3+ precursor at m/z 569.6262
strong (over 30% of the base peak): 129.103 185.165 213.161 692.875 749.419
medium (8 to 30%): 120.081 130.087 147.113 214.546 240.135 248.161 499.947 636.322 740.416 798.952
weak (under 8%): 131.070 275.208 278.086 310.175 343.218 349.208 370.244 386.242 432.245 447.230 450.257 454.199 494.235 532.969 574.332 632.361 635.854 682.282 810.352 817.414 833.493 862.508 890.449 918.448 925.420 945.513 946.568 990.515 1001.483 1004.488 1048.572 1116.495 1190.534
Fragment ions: 147.113 = y1 +K; 275.208 = y2 +K; 632.361 = y5 +DIE; 890.449 = y7 +EE; 1004.488 = y8 +N; 370.244 = b3 +KQI; 574.332 = b5 +GF; 817.414 = b7 +EN; 1190.534 = b10 +EED; 129.103 = y1-H2O; 130.087 = y1-NH3; 386.242 = y3-H2O; 494.235 = y8-NH3++; 1116.495 = y9-NH3; 240.135 = b2-NH3; 120.081 = immonium F
Suggested sequence: KQIGFENEEDIEKK
Probability correct: 99%
Elemental formula: C74H119N19O27
Monoisotopic mass: 1705.8523 Da
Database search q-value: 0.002
Precursor neutral mass: 1705.857 Da

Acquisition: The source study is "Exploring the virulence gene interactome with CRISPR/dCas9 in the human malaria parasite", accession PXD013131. The specimen is from Plasmodium falciparum 3D7. Experimental condition: strain: 3D7. For digestion, trypsin was used. Spectra from Q Exactive HF-X, fragmentation method HCD.